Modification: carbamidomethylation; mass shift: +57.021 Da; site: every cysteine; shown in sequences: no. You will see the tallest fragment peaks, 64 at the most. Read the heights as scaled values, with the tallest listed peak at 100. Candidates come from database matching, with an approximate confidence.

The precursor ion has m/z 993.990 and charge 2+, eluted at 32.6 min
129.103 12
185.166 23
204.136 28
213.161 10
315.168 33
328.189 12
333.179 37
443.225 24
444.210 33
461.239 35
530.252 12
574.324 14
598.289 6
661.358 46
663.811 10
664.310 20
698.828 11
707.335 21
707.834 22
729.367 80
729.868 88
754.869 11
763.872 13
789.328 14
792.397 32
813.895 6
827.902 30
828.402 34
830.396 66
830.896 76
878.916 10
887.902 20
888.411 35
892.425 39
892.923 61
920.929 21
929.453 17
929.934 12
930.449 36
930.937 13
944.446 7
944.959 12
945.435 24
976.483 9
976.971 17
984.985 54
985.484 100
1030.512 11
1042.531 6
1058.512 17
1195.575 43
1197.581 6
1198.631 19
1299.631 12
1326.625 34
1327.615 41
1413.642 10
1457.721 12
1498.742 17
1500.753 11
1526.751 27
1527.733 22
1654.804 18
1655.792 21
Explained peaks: y_2 +GK 204.136, y_3 +Q(deam) 333.179, y_4 +Q 461.239, y_5 +L 574.324, y_6 +S 661.358, y_7 +M 792.397, y_8 +H 929.453, y_9 +L 1042.531, y_10 +R 1198.631, y_13 +GSD 1457.721, y_13++ 729.367, y_15++ +SD 830.396, y_16++ +D 887.902, y_17++ +L 944.446, b_2 +VL 213.161, b_3 +D 328.189, b_5 +SD 530.252, b_8 +GSD 789.328, b_9 +R 945.435, b_10 +L 1058.512, b_11 +H 1195.575, b_11++ 598.289, b_12 +M 1326.625, b_12++ 663.811, b_13 +S 1413.642, b_13++ 707.335, b_14 +L 1526.751, b_14++ 763.872, b_15 +Q 1654.804, b_15++ 827.902, b_16++ +Q(deam) 892.425, b_17++ +G 920.929, y_1-H2O 129.103, y_3-H2O 315.168, y_4-H2O 443.225, y_4-NH3 444.210, y_16-H2O++ 878.916, b_13-NH3++ 698.828, b_14-H2O++ 754.869, a_2 185.166, a_14 1498.742, p-H2O++ 984.985, p-NH3++ 985.484, b_13++ isotope 707.834, y_13++ isotope 729.868, b_15++ isotope 828.402, y_15++ isotope 830.896, b_16++ isotope 892.923
Best hit: VLDSDGSDRLHMSLQQ(deam)GK (confidence 99%)
Backbone bonds with an ion: 14 of 17; From protein: BAR/IMD domain-containing adapter protein 2 (BAIAP2, Q9UQB8); Precursor neutral mass: 1985.965 Da

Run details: The sample was prepared from Homo sapiens. Proteolysis: trypsin. Acquired with HCD fragmentation.